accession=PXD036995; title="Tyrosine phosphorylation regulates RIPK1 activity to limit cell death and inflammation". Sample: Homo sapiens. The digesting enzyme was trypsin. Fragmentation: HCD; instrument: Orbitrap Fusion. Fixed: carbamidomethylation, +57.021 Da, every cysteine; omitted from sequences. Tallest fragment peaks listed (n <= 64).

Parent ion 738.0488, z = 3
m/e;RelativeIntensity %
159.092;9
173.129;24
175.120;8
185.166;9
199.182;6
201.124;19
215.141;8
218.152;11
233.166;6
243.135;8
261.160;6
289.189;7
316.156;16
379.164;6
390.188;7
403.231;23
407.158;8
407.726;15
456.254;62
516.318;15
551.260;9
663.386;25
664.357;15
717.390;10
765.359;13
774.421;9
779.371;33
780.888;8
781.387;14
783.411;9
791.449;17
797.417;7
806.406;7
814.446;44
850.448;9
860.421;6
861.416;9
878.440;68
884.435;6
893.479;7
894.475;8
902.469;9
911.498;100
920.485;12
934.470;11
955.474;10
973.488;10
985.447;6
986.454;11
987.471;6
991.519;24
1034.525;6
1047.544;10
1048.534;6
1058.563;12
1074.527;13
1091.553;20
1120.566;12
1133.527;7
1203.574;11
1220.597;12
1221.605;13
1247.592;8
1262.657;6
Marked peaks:
- 261.160: y2
- 717.390: y7
- 814.446: y8
- 407.726: y8(2+)
- 911.498: y9
- 456.254: y9(2+)
- 1058.563: y10
- 201.124: b2
- 316.156: b3
- 797.417: y8-17
- 893.479: y9-18
- 894.475: y9-17
- 973.488: b10-18
- 173.129: a2
Suggested sequence: SLDITTSTTAYFPPGATLNNK
Estimated probability: 0.90
Runners-up: none
PTMs: none
Molecular formula: C98H154N24O34
Mass error: +8.4 ppm
From protein: DnaJ homolog subfamily C member 10 (DNAJC10, Q8IXB1)
Location: 303-323
Taxon: Homo sapiens
Residues whose order the peaks leave open: S1-L2, I4-Y11, G15-N19, N20-K21
Likely also present: LGEHNIDVLEGNEQFINAAK, 3+, precursor 737.71. Ions: y2 218.152, y3 289.189, y4 403.231, y5 516.318, b5 551.260, y6 663.386, b7 779.371, y7 791.449, b8 878.440, y8 920.485, b9 991.519, y9 1034.525, y10 1091.553, b10 1120.566, y11 1220.597